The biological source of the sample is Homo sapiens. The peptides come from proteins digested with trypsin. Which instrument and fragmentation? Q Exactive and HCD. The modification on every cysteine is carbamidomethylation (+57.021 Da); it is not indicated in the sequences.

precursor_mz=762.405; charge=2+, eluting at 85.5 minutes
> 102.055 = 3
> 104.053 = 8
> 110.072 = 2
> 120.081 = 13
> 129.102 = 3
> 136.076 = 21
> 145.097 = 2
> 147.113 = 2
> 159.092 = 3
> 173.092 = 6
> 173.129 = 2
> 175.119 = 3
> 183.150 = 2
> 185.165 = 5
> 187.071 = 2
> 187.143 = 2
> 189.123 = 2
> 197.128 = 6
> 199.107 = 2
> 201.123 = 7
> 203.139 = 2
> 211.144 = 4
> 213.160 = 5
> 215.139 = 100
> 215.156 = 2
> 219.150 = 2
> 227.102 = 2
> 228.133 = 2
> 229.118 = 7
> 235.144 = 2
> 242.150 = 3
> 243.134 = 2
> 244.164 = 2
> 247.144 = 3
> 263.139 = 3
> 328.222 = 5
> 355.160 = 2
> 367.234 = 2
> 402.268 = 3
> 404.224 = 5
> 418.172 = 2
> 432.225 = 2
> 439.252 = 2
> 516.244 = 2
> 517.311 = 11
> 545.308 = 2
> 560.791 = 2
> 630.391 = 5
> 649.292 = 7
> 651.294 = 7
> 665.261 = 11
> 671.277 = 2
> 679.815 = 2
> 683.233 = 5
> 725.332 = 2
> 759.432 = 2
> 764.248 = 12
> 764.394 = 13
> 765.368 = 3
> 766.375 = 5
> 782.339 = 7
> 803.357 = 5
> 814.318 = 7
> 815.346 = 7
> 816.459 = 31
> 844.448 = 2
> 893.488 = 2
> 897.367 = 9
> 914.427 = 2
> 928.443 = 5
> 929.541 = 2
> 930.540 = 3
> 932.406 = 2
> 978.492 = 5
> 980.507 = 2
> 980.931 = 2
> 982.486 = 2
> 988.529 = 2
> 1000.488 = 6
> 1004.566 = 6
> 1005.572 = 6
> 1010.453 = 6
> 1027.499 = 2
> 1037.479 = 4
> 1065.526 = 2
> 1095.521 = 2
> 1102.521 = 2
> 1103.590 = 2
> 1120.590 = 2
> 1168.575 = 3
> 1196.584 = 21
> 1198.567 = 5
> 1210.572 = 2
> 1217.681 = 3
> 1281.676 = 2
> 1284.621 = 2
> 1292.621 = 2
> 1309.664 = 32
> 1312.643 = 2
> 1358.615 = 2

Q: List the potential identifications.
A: LTVTMPHIDGMLPV (very high, 98%)

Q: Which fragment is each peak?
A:
- 215.139: b2
- 1309.664: b12
- 1196.584: b11
- 104.053: Imm-M
- 651.294: internal PHIDGM
- 197.128: b2-H2O
- 328.222: y3
- 978.492: y9
- 1168.575: a11
- 893.488: b8
- 1065.526: b10
- 432.225: y8-H2O 2+
- 1210.572: y11
- 110.072: Imm-H
- 187.143: a2

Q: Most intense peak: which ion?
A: The peak at m/z 215.139 is assigned to b2, which represents the first 2 residues (LT), charge 1+.

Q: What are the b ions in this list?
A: b2, b8, b10, b11 and b12.

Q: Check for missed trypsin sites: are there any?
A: No.

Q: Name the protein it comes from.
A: FRAS1-related extracellular matrix protein 2 (FREM2, Q5SZK8), residues 2542 to 2555.